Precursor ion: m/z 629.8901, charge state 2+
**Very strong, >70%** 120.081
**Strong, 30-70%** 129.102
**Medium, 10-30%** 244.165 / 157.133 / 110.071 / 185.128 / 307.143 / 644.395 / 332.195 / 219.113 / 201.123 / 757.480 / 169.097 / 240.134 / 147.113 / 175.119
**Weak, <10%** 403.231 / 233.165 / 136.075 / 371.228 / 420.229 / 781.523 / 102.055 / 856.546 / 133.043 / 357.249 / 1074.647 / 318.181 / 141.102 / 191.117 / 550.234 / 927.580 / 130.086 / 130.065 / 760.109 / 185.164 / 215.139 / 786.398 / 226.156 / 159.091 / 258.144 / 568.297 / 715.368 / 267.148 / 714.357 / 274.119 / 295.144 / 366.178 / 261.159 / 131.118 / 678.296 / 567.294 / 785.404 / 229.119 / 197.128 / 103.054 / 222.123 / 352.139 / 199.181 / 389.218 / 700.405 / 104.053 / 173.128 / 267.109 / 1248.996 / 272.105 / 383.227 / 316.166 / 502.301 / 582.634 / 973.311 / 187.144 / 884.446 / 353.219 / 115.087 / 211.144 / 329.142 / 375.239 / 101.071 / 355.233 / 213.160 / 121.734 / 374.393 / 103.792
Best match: AIFAVLTSVLPK, 0.99
Monoisotopic mass: 1257.7697 Da; Bonds covered: 8 of 11; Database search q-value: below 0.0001; Residues whose order the peaks leave open: A1-I2, T7-V9
Peaks accounted for: 147.113 = y1 +K | 244.165 = y2 +P | 357.249 = y3 +L | 644.395 = y6 +TSV | 757.480 = y7 +L | 856.546 = y8 +V | 927.580 = y9 +A | 1074.647 = y10 +F | 185.128 = b2 +AI | 332.195 = b3 +F | 403.231 = b4 +A | 502.301 = b5 +V | 129.102 = y1-H2O | 130.086 = y1-NH3 | 226.156 = y2-H2O | 157.133 = a2 | 375.239 = a4 | 185.164 = int(VL-CO) | 187.144 = int(LT-CO) | 191.117 = int(FA-CO) | 197.128 = int(LT-H2O) | 211.144 = int(LP) | 213.160 = int(VL) | 215.139 = int(LT) | 219.113 = int(FA) | 233.165 = int(IF-CO) | 261.159 = int(IF) | 318.181 = int(FAV) | 120.081 = imm F

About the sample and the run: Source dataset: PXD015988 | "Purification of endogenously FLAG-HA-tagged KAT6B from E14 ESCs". Species of origin: Mus musculus. Conditions of this sample: strain: E14 embryonic stem cells; material: nuclear extract; genotype: endogenous N-terminal FLAG-HA-tagged Kat6b; treatment: FLAG affinity purification, bait KAT6B; extract: anti-FLAG pull-down eluate, in-gel trypsin digest. Enzyme used for proteolysis: trypsin. The spectra come from Orbitrap Fusion Lumos, and fragmentation was by HCD.